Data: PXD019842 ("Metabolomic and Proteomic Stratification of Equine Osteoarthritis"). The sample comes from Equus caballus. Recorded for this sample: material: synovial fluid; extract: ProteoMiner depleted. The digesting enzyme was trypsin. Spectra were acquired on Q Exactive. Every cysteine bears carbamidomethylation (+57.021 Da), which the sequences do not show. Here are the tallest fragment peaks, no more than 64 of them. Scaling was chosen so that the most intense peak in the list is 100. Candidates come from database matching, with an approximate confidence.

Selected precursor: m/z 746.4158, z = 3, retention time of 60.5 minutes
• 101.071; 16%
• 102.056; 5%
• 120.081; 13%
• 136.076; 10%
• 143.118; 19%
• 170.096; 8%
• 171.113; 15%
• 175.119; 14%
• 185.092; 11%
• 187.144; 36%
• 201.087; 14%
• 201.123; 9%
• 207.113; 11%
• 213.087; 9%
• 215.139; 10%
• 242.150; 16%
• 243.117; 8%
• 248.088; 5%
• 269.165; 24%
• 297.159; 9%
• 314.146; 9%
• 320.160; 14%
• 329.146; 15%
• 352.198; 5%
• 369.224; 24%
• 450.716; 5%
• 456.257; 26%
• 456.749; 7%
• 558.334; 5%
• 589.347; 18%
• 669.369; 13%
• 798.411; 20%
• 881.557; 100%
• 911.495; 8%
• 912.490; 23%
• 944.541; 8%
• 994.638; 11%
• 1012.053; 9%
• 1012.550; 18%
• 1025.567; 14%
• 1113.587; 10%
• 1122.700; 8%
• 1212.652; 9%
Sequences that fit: {"TLTSRPAQGIVTTLENVSPPR": "99%"}
Monoisotopic mass: 2236.2175 Da; Explained intensity: 50%; Bonds covered: 11 of 20; Protein match: Fibronectin (FN1, Q28377); Residues: 1889-1909; Cleavage: one end was not made by the enzyme
Ion assignments:
a2+ 187.14
y4+ 456.26
y3+ 369.22
b9+ 912.49
y7+ 798.41
int. GI-CO 143.12
y9+ 1012.55
imm. Q 101.07
int. GI 171.11
y1+ 175.12
b10+ 1025.57
y6+ 669.37
int. SP 185.09
b2+ 215.14
y10+ 1113.59
y11+ 1212.65
int. VT 201.12
y19++ 1012.05
y8+ 911.50
b9++ 456.75
imm. E 102.06
y3-NH3+ 352.20